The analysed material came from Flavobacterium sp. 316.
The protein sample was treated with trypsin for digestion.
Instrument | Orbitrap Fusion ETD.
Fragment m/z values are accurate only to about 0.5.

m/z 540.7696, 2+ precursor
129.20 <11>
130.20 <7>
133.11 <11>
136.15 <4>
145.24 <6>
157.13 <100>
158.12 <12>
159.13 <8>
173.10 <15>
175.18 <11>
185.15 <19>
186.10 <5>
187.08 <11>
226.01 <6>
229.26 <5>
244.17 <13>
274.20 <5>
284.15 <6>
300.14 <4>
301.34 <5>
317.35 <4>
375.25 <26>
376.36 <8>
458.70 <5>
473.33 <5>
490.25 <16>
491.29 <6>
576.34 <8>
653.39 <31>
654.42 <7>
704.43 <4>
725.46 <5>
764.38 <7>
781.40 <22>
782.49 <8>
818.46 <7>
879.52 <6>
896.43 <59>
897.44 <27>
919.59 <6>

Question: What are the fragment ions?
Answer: imm. Y = 136.15; a2+ or y1-H2O+ = 157.13; y1+ = 175.18; b2+ = 185.15; b3+ = 300.14; y3+ = 375.25; y3+ 13C = 376.36; y4-NH3+ = 473.33; y4+ = 490.25; y4+ 13C = 491.29; y5+ = 653.39; y5+ 13C = 654.42; y6-NH3+ = 764.38; y6+ = 781.40; y6+ 13C = 782.49; y7-NH3+ = 879.52; y7+ = 896.43; y7+ 13C = 897.44

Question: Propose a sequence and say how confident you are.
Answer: AIDQYDSIR, 0.99